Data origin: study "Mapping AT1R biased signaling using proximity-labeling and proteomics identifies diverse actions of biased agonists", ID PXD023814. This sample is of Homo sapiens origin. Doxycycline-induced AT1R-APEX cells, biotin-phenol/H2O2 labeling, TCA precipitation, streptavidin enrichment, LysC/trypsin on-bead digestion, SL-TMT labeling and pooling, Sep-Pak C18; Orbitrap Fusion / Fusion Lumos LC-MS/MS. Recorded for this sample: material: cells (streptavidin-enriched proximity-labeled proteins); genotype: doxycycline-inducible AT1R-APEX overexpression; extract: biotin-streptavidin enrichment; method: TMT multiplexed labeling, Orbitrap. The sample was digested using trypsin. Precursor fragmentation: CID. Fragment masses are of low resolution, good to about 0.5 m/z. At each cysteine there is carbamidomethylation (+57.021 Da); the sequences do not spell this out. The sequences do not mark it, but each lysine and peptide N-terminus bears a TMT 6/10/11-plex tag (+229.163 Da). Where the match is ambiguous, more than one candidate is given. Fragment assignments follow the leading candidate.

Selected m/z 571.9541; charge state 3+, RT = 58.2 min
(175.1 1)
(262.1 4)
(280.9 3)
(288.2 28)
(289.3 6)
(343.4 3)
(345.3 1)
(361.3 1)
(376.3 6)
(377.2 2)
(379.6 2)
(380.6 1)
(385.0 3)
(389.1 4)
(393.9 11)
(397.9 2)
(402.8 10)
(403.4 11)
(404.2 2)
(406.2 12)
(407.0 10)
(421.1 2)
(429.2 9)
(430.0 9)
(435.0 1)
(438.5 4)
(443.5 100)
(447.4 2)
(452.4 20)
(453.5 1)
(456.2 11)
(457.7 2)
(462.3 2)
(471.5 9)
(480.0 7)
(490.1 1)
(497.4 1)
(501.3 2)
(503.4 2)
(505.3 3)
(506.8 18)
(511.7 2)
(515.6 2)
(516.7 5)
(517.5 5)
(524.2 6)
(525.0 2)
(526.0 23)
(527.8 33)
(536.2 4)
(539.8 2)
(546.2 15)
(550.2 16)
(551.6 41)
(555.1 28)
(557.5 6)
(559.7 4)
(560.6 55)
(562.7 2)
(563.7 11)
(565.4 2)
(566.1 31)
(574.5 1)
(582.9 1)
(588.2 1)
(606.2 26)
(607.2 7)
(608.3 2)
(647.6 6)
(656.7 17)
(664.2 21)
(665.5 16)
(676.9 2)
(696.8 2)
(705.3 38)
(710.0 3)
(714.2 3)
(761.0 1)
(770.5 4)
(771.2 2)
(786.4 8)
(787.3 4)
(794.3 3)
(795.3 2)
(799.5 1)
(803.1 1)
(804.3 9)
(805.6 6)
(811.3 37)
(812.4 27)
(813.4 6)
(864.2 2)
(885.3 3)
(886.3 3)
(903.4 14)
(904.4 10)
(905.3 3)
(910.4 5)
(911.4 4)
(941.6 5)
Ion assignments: 288.2 [y2], 550.2 [y4], 664.2 [y5], 811.3 [y6], 406.2 [y6^2], 910.4 [y7], 456.2 [y7^2], 506.8 [y8^2], 555.1 [y9^2], 505.3 [b2], 606.2 [b3], 804.3 [b5], 402.8 [b5^2], 903.4 [b6], 452.4 [b6^2], 526.0 [b7^2], 656.7 [b9^2], 770.5 [b11^2], 794.3 [y6-NH3], 786.4 [b5-H2O], 443.5 [b6-H2O^2], 516.7 [b7-H2O^2], 546.2 [y9-NH3^2 or y9-H2O^2], 566.1 [precursor-H2O^3], 607.2 [b3 M+1], 787.3 [b5-H2O M+1], 904.4 [b6 M+1]
Best match: DCTPTVFNFDIR - 99%
Modified residues: only the fixed ones | Chemical formula: C73[13C]4H117N18[15N]O23S | Precursor error: +0.6 ppm | Share of listed intensity explained: 52% | Bond coverage: 10 of 11 | Measured neutral mass: 1712.840 Da | Order taken from the database: D1-C2